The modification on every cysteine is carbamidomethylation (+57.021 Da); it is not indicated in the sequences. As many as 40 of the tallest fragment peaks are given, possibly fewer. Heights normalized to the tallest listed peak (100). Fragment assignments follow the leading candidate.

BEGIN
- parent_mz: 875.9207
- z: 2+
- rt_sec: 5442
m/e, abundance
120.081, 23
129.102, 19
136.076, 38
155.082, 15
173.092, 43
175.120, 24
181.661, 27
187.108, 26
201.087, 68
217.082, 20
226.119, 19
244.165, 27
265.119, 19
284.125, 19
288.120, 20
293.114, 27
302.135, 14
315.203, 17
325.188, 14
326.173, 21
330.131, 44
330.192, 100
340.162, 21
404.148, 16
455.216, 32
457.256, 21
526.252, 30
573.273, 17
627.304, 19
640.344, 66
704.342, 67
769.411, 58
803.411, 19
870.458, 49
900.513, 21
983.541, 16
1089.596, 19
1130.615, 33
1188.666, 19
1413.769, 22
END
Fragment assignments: 704.342 y6; 803.411 y7 +V; 302.135 b3 +DVS; 129.102 y1-H2O; 640.344 y6-CH4SO; 284.125 b3-H2O; 187.108 a2; 120.081 Imm-F
Top hit: DVSEAAFDLVPNQAM[Oxidation]K (confidence 60%); alternatively none of these (confidence 40%)

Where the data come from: Origin (species): Mycobacterium tuberculosis H37Rv. Proteolysis was carried out with trypsin. Acquired on Orbitrap Eclipse.